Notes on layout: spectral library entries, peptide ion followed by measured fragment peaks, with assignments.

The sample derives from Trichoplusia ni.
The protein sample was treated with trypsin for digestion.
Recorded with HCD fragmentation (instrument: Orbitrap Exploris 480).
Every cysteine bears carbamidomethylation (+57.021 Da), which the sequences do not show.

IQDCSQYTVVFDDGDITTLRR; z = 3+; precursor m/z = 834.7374
1) 120.0819: 38 imm. F
2) 129.1033: 48
3) 131.1189: 390
4) 133.0440: 77 imm. C(cam)
5) 175.1201: 175 y1
6) 208.0983: 87
7) 214.1572: 47 a2
8) 216.0996: 64 int SQ
9) 225.1246: 154 b2-NH3
10) 226.0842: 31
11) 227.0676: 56
12) 242.1514: 333 b2
13) 244.0944: 184 int QD
14) 276.0671: 56 int DC
15) 346.1784: 44
16) 357.1793: 145 b3
17) 376.1306: 45 int CSQ
18) 380.2476: 182 y6^2
19) 387.1004: 103
20) 404.1264: 35 int QDC
21) 466.2723: 287 y8^2
22) 473.1484: 37
23) 491.1602: 75 int QDCS
24) 523.7867: 173 y9^2
25) 581.2978: 78 y10^2
26) 602.1927: 38
27) 654.2247: 39
28) 654.8358: 159 y11^2
29) 704.3690: 201 y12^2
30) 737.2643: 37
31) 753.9051: 201 y13^2
32) 759.4884: 236 y6
33) 775.4345: 34
34) 791.0413: 127
35) 791.3773: 220
36) 804.4280: 371 y14^2
37) 823.0660: 44
38) 854.3412: 32
39) 877.4592: 41
40) 885.9611: 424 y15^2
41) 914.5153: 40 y8-NH3
42) 931.5385: 285 y8
43) 941.4821: 138 y16-NH3^2
44) 949.9911: 150 y16^2
45) 985.0081: 39
46) 993.5063: 369 y17^2
47) 1029.5458: 48 y9-NH3
48) 1046.5659: 151 y9
49) 1065.0120: 66 y18-NH3^2
50) 1073.5226: 453 y18^2
51) 1109.0253: 55
52) 1122.0387: 57 y19-H2O^2
53) 1122.5289: 121 y19-NH3^2
54) 1131.0356: 999 y19^2
55) 1144.5671: 44 y10-NH3
56) 1177.5570: 34
57) 1186.5527: 195 y20-NH3^2
58) 1187.0551: 314 y20-NH3^2 iso1
59) 1195.0682: 50 y20^2
60) 1195.5682: 139 y20^2 iso1
61) 1291.6420: 109 y11-NH3
62) 1308.6656: 34 y11
63) 1390.7156: 78 y12-NH3
64) 1590.8281: 35 y14-NH3
Confidence: 99%